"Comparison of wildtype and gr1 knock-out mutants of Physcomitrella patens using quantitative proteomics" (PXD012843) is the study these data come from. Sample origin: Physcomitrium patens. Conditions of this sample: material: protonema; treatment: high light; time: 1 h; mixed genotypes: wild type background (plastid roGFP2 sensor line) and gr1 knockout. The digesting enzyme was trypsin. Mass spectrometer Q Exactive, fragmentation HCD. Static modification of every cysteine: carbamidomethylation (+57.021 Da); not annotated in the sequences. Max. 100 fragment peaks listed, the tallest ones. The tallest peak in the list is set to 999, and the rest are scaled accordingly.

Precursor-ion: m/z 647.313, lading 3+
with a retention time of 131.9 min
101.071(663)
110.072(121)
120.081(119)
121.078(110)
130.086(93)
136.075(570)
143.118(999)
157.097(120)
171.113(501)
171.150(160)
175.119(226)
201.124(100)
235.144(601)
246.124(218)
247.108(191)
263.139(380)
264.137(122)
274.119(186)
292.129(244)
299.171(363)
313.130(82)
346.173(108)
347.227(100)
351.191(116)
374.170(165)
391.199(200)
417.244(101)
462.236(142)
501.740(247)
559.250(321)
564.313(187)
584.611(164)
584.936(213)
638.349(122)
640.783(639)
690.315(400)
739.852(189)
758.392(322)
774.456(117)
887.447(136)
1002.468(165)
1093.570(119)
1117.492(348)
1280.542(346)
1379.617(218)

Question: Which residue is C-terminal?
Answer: Arginine, i.e. R.

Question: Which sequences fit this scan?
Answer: AVQYVVYDDEGHFLER
Confidence in the match: near certain

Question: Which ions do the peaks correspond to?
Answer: {"101.071": "Imm-Q", "110.072": "Imm-H", "120.081": "Imm-F", "136.075": "Imm-Y", "143.118": "a2+", "171.113": "b2+", "175.119": "y1+", "235.144": "internal YV-CO", "263.139": "internal YV", "264.137": "internal QY-CO", "292.129": "internal QY", "299.171": "b3+", "351.191": "y5++", "391.199": "internal VQY", "417.244": "y3+", "462.236": "b4+", "501.740": "y8++", "559.250": "y9++", "564.313": "y4+", "640.783": "y10++", "690.315": "y11++", "739.852": "y12++", "758.392": "y6+", "887.447": "y7+", "1002.468": "y8+", "1117.492": "y9+", "1280.542": "y10+", "1379.617": "y11+"}

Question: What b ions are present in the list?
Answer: b2, b3 and b4.

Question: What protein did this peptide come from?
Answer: Peptidase S9 prolyl oligopeptidase catalytic domain-containing protein (LOC112273389, A0A2K1IUG0), residues 601 to 616.